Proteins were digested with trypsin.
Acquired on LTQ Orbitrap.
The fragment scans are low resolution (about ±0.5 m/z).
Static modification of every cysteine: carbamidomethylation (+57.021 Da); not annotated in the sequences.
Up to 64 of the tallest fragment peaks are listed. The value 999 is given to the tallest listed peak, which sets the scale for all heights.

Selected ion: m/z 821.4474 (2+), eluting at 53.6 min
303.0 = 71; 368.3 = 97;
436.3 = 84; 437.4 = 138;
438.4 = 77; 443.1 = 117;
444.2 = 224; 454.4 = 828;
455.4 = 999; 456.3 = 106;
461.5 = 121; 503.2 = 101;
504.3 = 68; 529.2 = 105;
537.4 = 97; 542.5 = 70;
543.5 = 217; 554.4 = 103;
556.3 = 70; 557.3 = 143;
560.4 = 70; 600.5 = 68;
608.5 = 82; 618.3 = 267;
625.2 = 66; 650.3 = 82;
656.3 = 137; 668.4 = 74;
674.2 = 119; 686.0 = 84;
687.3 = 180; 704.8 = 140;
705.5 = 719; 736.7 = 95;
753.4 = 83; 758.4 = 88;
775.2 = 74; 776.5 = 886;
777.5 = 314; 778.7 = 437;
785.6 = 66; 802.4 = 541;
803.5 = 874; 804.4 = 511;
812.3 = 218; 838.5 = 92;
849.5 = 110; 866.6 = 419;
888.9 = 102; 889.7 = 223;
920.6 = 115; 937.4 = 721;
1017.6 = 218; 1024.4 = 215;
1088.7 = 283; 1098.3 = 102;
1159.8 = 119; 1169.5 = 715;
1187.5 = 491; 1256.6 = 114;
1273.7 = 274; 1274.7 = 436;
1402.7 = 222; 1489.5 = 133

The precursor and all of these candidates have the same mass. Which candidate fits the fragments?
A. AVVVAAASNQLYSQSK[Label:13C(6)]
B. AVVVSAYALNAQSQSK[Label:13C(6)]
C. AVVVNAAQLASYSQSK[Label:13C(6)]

AVVVNAAQLASYSQSK[Label:13C(6)], option C.

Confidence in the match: 99%
Annotation: y3 (368.3), y4-H2O (437.4), y4 (455.4), y4 isotope (456.3), b6-NH3 (537.4), b6 (554.4), y5-H2O (600.5), b7-NH3 (608.5), y5 (618.3), b7 (625.2), y13²⁺ or y6-H2O (687.3), y6 (705.5), y14²⁺ (736.7), b8 (753.4), y7-H2O (758.4), y7 (776.5), y7 isotope (777.5), p-H2O²⁺ (812.3), b9-NH3 (849.5), b9 (866.6), y8 (889.7), b10-NH3 (920.6), b10 (937.4), y9 (1017.6), y10 (1088.7), y11 (1159.8), b12 (1187.5), b13-H2O or y12-NH3 (1256.6), y12 (1273.7), b13 (1274.7), b14 (1402.7)